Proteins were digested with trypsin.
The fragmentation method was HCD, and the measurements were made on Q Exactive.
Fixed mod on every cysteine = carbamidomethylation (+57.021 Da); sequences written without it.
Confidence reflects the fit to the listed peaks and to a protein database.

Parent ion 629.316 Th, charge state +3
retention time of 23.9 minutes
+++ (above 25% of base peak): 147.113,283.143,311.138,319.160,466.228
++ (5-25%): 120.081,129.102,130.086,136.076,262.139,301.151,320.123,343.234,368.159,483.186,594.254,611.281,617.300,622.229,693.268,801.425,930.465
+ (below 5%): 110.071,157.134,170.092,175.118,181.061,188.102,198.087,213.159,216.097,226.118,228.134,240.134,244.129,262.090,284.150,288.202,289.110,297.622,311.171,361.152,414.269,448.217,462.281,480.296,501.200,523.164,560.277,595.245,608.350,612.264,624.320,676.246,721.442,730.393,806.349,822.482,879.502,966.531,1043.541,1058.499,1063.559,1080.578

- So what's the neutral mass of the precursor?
  A neutral mass of 1884.926 Da follows from (m/z − 1.00728) × 3.

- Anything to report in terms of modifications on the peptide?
  Yes, as follows: oxidation on M2 and oxidation on M3.

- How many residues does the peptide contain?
  17 amino acid residues.

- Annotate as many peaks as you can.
  m/z 147.11: y_1
m/z 129.10: y_1-H2O
m/z 130.09: y_1-NH3
m/z 343.23: y_3
m/z 622.23: b_5
m/z 693.27: b_6
m/z 879.50: y_8
m/z 966.53: y_9
m/z 1080.58: y_10
m/z 721.44: y_6
m/z 480.30: y_4
m/z 198.09: b_2-CH4SO
m/z 462.28: y_4-H2O
m/z 822.48: y_7
m/z 608.35: y_5
m/z 523.16: b_4
m/z 110.07: H immonium
m/z 1063.56: y_10-NH3
m/z 676.25: b_6-NH3
m/z 806.35: b_7

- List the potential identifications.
  NM[+15.9949]M[+15.9949]NVALNSGTLQHPVK, 99%

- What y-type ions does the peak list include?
  y1, y3, y4, y5, y6, y7, y8, y9 and y10.

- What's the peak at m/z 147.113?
  That peak, m/z 147.113, is y_1: the last residue (K), charge 1+.